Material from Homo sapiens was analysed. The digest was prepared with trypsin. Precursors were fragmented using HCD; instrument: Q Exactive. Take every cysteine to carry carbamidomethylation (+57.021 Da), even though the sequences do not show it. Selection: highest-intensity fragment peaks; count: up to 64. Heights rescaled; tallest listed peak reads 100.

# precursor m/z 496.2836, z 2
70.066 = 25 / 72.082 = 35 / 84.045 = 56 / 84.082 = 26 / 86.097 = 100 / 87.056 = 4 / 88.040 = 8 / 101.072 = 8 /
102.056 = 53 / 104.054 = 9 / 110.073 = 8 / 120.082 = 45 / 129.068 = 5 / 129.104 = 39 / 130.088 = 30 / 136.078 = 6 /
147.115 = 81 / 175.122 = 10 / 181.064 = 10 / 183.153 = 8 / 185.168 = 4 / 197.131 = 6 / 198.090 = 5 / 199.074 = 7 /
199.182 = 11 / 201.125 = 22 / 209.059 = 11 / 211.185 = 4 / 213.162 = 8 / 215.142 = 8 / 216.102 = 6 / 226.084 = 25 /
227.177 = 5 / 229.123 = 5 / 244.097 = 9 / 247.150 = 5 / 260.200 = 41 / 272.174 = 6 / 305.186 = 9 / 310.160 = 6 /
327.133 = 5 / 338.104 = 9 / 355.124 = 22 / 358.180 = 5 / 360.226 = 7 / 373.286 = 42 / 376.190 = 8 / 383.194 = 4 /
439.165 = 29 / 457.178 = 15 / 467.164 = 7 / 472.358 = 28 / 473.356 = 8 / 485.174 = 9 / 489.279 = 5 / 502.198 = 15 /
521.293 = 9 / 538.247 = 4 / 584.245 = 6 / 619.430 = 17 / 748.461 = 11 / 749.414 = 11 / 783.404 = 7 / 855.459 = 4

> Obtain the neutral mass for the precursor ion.
990.553 Da. Working: subtract the proton mass 1.00728 from the m/z, then multiply by 2.

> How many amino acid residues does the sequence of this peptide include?
Peptide length = 8 residues.

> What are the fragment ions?
147.115 -> y1 | 260.200 -> y2 | 373.286 -> y3 | 472.358 -> y4 | 619.430 -> y5 | 748.461 -> y6 | 244.097 -> b2 | 129.104 -> y1-18 | 130.088 -> y1-17 | 226.084 -> b2-18 | 355.124 -> b3-18 | 502.198 -> b4-18 | 102.056 -> a1 | 216.102 -> a2 | 185.168 -> VL-28 internal | 199.182 -> LI-28 internal | 213.162 -> VL internal | 227.177 -> LI internal | 358.180 -> EFV-18 internal | 376.190 -> EFV internal | 489.279 -> EFVL internal | 72.082 -> Imm-V | 84.045 -> Imm-E-18 | 84.082 -> Imm-K-17 | 86.097 -> Imm-L/I | 87.056 -> Imm-N | 120.082 -> Imm-F

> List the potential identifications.
* ENEFVLIK [almost certain]

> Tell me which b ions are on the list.
b2.